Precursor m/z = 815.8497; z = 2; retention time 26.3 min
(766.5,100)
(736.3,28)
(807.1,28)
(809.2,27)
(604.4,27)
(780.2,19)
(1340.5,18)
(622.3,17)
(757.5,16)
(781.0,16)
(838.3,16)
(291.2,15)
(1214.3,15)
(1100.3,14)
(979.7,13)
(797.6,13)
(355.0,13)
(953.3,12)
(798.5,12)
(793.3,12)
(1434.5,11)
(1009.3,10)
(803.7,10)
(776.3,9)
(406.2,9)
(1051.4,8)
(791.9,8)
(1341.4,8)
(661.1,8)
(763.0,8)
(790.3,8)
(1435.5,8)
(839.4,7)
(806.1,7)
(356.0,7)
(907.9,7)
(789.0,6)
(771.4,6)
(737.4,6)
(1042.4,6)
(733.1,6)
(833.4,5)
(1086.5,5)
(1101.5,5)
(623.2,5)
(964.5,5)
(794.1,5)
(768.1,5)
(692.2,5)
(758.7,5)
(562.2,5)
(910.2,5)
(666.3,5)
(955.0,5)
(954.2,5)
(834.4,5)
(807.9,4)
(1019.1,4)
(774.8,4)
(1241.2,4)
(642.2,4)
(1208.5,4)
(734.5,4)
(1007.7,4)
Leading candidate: VPGYNFDTDSEN(deam)GSK (near certain, 98%)
Modified residues: deamidation on N12 | Formula: C69H99N17O29 | Theoretical neutral mass: 1629.6795 Da | Precursor error: +3.3 ppm | Backbone bonds with an ion: 9 of 14 | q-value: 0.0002 | Measured neutral mass: 1629.685 Da | Residues whose order the peaks leave open: G3-Y4, T8-D9, S10-E11, G13-K15
Peak labels: y3 (291.2), y4 (406.2), y6 (622.3), y6 13C (623.2), y14-H2O^2 (757.5), y14^2 (766.5), b7-NH3 (776.3), b7 (793.3), precursor-H2O^2 (807.1), y8 (838.3), y8 13C (839.4), y9 (953.3), y9 13C (954.2), b9 (1009.3), y10 (1100.3), y10 13C (1101.5), b11-NH3 (1208.5), y11 (1214.3), b12 (1340.5), b12 13C (1341.4), y13 (1434.5), y13 13C (1435.5)

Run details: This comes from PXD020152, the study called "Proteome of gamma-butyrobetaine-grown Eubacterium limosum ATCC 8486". Sample origin: Eubacterium limosum. Cells lysed (RIPA, urea/thiourea), TCA precipitated, reduced, alkylated, trypsin digested; online 2D LC (high-pH C18 in 8 fractions, then low-pH C18) on Orbitrap Fusion, data-dependent MS/MS. Sample details: strain: ATCC 8486; genome: CP019962.1; material: cells; treatment: gamma-butyrobetaine as growth substrate; dose: 50 mM; medium: defined anaerobic low salt medium. The protease used was trypsin. MS/MS acquired on Orbitrap Fusion. Low-resolution MS/MS; allow 0.5 m/z on fragment masses.